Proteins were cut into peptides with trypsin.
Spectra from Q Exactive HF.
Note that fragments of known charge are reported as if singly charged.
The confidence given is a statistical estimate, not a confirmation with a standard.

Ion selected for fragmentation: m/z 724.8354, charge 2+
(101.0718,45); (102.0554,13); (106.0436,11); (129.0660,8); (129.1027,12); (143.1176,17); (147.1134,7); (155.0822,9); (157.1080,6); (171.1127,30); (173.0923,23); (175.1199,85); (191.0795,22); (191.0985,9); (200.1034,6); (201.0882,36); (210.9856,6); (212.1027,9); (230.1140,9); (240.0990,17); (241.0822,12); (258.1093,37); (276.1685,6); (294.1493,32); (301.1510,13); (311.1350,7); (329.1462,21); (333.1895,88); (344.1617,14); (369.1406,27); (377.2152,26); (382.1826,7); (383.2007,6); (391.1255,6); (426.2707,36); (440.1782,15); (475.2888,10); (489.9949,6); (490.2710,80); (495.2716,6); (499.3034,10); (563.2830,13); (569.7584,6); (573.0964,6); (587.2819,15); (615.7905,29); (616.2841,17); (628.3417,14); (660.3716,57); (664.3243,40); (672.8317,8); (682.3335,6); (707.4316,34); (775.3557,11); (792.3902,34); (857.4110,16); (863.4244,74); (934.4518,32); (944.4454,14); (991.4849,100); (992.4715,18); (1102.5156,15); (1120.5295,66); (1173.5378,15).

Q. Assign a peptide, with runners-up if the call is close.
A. AEQEGAAQTADTTR (99%)

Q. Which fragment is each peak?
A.
ion	m/z
imm(Q)	101.07
imm(E)	102.06
int(GA)	129.07
y1-H2O	157.11
a2	173.09
y1	175.12
int(AQ)	200.10
b2	201.09
int(QT-H2O)	212.10
int(QT)	230.11
int(EQ-H2O)	240.10
int(EQ)	258.11
y2	276.17
a3	301.15
b3-H2O	311.14
b3	329.15
y3	377.22
b4-H2O	440.18
y5	563.28
y12-H2O++	615.79
y12-NH3++	616.28
y6	664.32
y7-NH3	775.36
y7	792.39
y8	863.42
y9	934.45
y10	991.48
y11-H2O	1102.52
y11	1120.53

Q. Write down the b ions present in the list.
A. b2 and b3.